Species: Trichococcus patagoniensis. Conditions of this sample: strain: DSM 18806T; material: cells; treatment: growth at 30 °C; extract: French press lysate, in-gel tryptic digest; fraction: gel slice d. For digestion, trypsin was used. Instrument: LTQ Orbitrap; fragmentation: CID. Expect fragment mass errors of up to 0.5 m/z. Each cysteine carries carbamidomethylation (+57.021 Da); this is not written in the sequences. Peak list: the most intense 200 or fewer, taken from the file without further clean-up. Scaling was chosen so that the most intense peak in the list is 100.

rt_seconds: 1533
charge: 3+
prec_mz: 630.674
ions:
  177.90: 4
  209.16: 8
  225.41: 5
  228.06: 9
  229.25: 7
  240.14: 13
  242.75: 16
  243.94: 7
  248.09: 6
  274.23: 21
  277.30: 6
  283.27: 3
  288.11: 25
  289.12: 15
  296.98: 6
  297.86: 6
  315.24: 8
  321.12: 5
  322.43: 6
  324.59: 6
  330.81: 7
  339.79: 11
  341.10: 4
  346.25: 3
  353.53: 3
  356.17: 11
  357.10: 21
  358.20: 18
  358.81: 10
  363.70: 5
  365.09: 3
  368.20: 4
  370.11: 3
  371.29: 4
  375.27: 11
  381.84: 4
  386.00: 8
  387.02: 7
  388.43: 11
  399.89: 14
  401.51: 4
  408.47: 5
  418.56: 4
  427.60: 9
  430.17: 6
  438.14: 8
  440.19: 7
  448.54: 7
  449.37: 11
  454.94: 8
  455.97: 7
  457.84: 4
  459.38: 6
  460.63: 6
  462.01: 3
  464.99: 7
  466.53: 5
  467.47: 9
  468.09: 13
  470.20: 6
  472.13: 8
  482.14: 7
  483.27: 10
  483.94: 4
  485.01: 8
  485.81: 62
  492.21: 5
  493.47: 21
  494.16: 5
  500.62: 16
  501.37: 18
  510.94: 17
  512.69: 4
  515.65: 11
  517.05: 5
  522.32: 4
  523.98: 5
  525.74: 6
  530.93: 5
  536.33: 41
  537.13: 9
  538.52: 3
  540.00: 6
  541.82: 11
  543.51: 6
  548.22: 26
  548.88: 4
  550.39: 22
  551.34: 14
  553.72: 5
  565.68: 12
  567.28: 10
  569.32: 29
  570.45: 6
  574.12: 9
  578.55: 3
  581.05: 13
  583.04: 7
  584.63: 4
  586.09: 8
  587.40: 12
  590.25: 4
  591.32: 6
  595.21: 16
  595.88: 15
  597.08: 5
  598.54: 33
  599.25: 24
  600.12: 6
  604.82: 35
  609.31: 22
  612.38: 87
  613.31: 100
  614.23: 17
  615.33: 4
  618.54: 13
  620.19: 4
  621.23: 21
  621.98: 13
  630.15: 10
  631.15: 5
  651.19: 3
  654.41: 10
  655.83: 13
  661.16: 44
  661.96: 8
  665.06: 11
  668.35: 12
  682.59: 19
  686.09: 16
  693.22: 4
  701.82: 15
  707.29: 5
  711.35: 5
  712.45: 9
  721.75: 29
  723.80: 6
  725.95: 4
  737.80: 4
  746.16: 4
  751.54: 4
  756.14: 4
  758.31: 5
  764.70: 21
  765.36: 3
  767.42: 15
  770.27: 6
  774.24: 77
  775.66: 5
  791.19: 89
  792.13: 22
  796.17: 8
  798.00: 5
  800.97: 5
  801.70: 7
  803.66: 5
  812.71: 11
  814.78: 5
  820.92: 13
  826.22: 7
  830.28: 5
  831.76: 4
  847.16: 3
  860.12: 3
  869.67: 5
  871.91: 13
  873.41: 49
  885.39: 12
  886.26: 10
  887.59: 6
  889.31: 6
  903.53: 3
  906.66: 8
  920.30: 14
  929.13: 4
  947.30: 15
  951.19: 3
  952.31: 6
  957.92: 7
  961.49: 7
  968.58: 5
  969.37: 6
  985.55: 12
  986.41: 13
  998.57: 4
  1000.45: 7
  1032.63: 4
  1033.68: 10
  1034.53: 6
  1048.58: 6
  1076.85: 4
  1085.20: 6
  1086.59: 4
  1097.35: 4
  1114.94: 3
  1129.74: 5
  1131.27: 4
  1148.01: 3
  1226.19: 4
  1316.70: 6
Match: IDKIVINM[+15.9949]GVGDAVSNTK
Chance of being right: 0.99
Modified residues: oxidation on M8; Intensity explained: 18%; Bonds covered: 8 of 17; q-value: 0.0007; Residues whose order the peaks leave open: I1-K3, N7-G9, G11-A13, V14-N16, T17-K18
Assigned peaks: y2 = 248.09, y5 = 548.22, y8 = 791.19, y12²⁺ = 604.82, y13²⁺ = 661.16, y15²⁺ = 767.42, b3 = 357.10, b4 = 470.20, b5 = 569.32, b9 = 1000.45, b9²⁺ = 500.62, b10²⁺ = 550.39, y9-NH3 = 873.41, b14-H2O²⁺ = 712.45, a6 = 654.41, b5 M+1 = 570.45, y8 M+1 = 792.13